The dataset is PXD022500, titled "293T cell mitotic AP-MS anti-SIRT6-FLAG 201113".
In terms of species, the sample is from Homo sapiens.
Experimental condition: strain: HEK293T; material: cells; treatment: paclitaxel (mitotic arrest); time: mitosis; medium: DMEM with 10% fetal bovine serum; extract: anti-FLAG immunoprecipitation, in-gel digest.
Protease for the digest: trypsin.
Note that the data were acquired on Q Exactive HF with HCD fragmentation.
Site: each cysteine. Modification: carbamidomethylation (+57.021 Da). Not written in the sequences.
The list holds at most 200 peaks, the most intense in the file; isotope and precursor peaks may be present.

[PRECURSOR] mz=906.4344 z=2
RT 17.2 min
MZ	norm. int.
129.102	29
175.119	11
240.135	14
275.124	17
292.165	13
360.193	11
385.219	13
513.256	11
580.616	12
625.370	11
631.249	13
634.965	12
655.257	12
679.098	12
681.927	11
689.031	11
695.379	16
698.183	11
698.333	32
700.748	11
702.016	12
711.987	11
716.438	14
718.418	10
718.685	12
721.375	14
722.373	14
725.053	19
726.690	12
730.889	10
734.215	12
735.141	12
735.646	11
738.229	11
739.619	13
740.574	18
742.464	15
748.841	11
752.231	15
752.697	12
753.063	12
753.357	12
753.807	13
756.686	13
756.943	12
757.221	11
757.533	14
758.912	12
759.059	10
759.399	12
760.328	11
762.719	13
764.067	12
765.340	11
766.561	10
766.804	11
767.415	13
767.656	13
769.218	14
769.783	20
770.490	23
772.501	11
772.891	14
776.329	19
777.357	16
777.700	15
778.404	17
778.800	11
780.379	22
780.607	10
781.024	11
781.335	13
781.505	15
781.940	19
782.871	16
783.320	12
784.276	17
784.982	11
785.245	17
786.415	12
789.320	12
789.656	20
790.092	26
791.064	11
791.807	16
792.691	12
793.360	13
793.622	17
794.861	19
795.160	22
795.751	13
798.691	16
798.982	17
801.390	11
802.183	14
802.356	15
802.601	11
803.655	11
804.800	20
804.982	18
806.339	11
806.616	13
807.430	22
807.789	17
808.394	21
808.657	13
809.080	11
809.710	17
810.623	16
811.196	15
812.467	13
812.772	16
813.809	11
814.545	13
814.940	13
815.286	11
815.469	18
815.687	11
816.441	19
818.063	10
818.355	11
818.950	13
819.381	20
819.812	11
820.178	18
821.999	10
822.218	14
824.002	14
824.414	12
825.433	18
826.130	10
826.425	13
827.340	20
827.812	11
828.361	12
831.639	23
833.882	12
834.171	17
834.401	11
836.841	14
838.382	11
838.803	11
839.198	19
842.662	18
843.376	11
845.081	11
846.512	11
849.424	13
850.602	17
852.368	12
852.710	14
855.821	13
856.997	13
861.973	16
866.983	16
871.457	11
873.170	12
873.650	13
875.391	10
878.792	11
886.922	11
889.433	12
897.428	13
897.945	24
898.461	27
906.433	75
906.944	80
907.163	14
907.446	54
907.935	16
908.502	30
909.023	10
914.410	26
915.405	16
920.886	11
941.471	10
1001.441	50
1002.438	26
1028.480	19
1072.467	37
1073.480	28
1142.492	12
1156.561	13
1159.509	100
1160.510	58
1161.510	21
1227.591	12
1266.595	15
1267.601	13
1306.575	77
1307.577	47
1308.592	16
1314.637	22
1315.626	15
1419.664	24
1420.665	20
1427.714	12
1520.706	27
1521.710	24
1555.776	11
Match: KYTLFSASSEGQNHSR (prob. 0.90)
Modified residues: none
Matched intensity: 23%
Bond coverage: 10 of 15
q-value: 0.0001
Protein match: Gem-associated protein 5 (GEMIN5, Q8TEQ6)
Protein's organism: Homo sapiens
Order not fixed by the main ion series: K1-Y2, S9-E10, G11-Q12, N13-S15
Fragment annotation:
175.119: y1
292.165: b2
513.256: y4
698.333: y6
819.381: b15²⁺
833.882: y15-NH3²⁺
897.428: parent-H2O²⁺
898.461: b8
906.433: parent²⁺
914.410: y8
1001.441: y9
1002.438: y9 13C
1072.467: y10
1073.480: y10 13C
1142.492: y11-NH3
1159.509: y11
1160.510: y11 13C
1161.510: y11 13C2
1306.575: y12
1307.577: y12 13C
1419.664: y13
1420.665: y13 13C
1520.706: y14
1521.710: y14 13C